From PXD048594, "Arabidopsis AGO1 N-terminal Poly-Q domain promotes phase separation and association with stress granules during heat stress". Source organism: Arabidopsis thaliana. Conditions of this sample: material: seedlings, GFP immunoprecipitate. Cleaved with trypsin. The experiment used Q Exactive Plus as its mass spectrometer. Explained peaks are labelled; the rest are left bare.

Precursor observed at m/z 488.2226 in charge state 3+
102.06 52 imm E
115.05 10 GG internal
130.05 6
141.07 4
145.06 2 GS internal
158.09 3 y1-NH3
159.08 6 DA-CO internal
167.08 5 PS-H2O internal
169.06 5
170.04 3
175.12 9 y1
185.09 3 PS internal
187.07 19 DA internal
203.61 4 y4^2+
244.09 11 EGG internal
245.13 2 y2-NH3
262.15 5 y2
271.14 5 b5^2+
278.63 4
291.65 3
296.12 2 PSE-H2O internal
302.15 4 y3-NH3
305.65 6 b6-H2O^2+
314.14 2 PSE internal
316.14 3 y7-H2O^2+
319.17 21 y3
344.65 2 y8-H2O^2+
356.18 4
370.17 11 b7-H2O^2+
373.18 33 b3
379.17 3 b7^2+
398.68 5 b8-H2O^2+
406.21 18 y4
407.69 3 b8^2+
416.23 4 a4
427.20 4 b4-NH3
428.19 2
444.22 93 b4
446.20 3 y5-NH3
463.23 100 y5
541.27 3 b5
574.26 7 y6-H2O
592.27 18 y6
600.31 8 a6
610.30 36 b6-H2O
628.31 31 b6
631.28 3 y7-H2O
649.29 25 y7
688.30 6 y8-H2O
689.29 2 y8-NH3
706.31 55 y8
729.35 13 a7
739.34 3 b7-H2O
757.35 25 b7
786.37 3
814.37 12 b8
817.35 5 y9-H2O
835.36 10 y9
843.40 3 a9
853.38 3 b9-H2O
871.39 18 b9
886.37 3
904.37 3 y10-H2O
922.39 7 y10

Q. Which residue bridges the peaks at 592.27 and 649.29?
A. gap=57.02; residue=glycine (G); residue mass=57.02

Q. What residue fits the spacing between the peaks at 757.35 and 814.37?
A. Gap of 57.02 observed, consistent with residue mass 57.02 for glycine (G).

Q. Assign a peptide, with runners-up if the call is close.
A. RTDAPSEGGEGSGSR, probability 99%

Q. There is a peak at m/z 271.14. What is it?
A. m/z 271.14, ion b5^2+, the first 5 residues (RTDAP), charge 2+.

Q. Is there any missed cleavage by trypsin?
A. 1 missed: after R1.

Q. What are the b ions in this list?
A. b3, b4, b5, b6, b7, b8 and b9.

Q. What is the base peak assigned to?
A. At m/z 463.23: y5, corresponding to the last 5 residues (GSGSR), charge 1+.